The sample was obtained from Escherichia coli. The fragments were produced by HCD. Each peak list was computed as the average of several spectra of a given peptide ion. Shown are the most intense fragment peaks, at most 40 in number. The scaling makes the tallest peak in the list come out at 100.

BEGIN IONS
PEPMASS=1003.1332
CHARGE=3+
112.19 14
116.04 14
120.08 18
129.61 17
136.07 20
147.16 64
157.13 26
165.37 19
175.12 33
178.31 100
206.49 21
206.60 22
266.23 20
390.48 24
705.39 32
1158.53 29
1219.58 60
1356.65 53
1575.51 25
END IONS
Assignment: ALGTDSFSQQMLDAWHGENVDTSLTQR (confidence 0.60)
Peak labels:
- 120.08: Imm-F
- 157.13: a2
- 175.12: y1
- 705.39: y6
- 1158.53: y20++
- 1219.58: y11
- 1356.65: y12